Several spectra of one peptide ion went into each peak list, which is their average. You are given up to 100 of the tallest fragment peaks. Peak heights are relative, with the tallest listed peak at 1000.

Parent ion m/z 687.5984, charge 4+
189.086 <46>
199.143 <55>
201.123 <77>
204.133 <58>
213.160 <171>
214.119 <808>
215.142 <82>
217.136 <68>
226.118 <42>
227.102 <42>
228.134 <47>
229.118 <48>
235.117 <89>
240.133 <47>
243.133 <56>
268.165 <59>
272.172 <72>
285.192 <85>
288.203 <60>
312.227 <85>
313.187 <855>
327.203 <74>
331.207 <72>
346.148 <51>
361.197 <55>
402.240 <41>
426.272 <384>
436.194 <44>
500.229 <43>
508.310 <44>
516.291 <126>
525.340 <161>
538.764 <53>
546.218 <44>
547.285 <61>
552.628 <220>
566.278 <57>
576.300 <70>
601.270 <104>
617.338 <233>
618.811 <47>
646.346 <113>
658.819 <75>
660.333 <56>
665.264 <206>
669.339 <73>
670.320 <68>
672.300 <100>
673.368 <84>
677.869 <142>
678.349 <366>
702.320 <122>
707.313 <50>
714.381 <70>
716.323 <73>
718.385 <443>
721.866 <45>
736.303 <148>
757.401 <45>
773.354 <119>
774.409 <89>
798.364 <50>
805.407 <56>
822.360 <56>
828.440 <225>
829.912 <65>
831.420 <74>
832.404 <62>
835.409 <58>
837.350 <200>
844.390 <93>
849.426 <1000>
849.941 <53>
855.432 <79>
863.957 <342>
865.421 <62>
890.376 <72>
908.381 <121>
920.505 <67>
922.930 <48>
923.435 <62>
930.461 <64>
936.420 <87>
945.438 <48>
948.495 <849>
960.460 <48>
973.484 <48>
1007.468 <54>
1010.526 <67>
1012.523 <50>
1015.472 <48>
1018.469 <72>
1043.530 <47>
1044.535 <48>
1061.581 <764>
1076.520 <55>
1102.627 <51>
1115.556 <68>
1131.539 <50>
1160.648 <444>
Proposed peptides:
1. NVKPVHQMLHSVGLDALATANDM(ox)NR, good, 90%
Molecular formula: C115H191N37O37S2 | Calculated mass: 2746.3643 Da | Cleavages seen: 9 of 24 | Protein's organism: Escherichia coli | Stretches of unproven order: N1-V2, K3-G13, L14-D15, N21-D22, M23-R25
What each peak is: y3 = 436.194; y5 = 665.264; y6 = 736.303; y7 = 837.350; y8 = 908.381; b2 = 214.119; b13++ = 714.381; b15++ = 828.440; b15+++ = 552.628; b16++ = 863.957; b16+++ = 576.300; b17++ = 920.505; y5-CH4SO = 601.270; y6-CH4SO = 672.300; y7-CH4SO = 773.354; y8-CH4SO = 844.390; y8-H2O = 890.376; b16-NH3++ = 855.432

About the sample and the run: In terms of species, the sample is from Escherichia coli. The method of fragmentation was HCD.